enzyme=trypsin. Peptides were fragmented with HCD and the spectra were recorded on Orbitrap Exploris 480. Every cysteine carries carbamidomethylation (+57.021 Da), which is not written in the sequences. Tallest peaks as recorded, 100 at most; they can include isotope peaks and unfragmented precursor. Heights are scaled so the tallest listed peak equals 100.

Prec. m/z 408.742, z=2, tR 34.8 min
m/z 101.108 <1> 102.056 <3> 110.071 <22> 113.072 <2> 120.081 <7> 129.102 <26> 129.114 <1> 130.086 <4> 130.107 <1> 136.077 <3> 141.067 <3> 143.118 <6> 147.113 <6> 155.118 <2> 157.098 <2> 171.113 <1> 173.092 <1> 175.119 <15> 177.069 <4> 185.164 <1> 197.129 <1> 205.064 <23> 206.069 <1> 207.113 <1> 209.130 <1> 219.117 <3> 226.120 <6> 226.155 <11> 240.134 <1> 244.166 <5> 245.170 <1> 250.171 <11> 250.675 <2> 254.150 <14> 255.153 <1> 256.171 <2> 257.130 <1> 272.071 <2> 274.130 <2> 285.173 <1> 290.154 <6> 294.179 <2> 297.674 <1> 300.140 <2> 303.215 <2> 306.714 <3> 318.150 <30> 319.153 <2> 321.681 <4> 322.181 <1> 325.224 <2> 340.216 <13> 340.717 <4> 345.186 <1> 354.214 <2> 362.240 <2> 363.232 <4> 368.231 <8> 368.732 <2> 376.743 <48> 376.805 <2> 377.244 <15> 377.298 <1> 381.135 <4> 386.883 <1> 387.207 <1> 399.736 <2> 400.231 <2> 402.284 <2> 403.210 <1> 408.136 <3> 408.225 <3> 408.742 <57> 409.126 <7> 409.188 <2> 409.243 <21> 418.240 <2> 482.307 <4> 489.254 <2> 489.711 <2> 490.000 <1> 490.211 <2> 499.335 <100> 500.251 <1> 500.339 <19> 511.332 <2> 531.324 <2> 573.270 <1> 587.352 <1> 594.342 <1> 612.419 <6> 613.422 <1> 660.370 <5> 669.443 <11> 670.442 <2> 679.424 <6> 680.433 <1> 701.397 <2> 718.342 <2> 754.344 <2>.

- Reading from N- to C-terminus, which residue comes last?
  Arginine, R.

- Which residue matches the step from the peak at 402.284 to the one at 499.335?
  The spacing of 97.051 matches proline (P), whose residue mass is 97.053.

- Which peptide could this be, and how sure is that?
  M(ox)GLPVKR (prob. 0.99)

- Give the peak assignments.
  101.11 -> imm. K; 129.11 -> imm. R; 141.07 -> b2-CH4SO; 143.12 -> internal-GL-CO; 171.11 -> internal-GL; 175.12 -> y1; 177.07 -> a2; 197.13 -> internal-PV; 205.06 -> b2; 206.07 -> b2 13C; 250.17 -> y4(2+); 250.68 -> y4(2+) 13C; 254.15 -> b3-CH4SO; 255.15 -> b3-CH4SO 13C; 290.15 -> a3; 300.14 -> b3-H2O; 303.22 -> y2; 306.71 -> y5(2+); 318.15 -> b3; 319.15 -> b3 13C; 321.68 -> b6(2+); 322.18 -> b6(2+) 13C; 325.22 -> internal-PVK; 376.74 -> precursor-CH4SO(2+); 377.24 -> precursor-CH4SO(2+) 13C; 399.74 -> precursor-H2O(2+); 400.23 -> precursor-NH3(2+); 402.28 -> y3; 408.74 -> precursor(2+); 409.24 -> precursor(2+) 13C; 482.31 -> y4-NH3; 499.34 -> y4; 500.34 -> y4 13C; 612.42 -> y5; 613.42 -> y5 13C; 669.44 -> y6; 670.44 -> y6 13C

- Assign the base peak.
  The peak at m/z 499.335 is the ion y4, which here means the last 4 residues (PVKR), charge 1+.

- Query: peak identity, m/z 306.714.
  At m/z 306.714: y5(2+), corresponding to the last 5 residues (LPVKR), charge 2+.

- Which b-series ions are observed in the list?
  b2, b3 and b6.